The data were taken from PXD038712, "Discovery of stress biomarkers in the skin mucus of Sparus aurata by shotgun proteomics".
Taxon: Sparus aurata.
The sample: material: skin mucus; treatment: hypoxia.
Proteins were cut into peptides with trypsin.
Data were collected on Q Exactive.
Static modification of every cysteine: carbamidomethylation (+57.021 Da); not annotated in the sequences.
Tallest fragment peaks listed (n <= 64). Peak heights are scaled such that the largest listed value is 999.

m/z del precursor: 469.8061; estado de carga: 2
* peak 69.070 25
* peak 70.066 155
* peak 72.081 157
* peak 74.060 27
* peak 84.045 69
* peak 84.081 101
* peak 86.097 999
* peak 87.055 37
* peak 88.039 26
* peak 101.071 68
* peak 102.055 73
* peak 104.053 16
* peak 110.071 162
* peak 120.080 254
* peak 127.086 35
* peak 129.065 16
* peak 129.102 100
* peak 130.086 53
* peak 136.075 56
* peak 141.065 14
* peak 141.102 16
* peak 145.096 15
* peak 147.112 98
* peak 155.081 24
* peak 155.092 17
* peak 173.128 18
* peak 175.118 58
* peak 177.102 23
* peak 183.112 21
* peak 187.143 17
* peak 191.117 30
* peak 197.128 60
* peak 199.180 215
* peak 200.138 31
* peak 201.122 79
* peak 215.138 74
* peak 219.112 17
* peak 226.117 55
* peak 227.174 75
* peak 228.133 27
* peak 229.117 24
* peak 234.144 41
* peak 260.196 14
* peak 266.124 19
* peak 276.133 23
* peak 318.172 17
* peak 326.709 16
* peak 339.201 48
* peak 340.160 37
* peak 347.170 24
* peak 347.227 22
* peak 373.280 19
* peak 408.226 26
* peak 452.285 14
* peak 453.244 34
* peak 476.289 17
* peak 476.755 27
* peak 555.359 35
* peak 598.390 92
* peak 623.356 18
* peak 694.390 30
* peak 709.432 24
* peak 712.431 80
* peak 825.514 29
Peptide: ILNPQILK
Confidence: 99%
PTMs: none; Elemental formula: C44H79N11O11; Theoretical neutral mass: 937.5961 Da; Intensity explained: 59%; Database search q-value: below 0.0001; Measured neutral mass: 937.598 Da
Explained peaks: 70.066 -> imm P, 84.045 -> imm Q-NH3, 84.081 -> imm K-NH3, 86.097 -> imm L/I, 87.055 -> imm N, 101.071 -> imm Q, 129.102 -> y1-H2O, 130.086 -> y1-NH3, 147.112 -> y1, 199.180 -> a2, 200.138 -> int(LN-CO), 226.117 -> int(PQ), 227.174 -> b2, 228.133 -> int(LN), 260.196 -> y2, 339.201 -> int(PQI), 340.160 -> int(NPQ), 373.280 -> y3, 452.285 -> int(PQIL), 453.244 -> int(LNPQ), 598.390 -> y5, 712.431 -> y6, 825.514 -> y7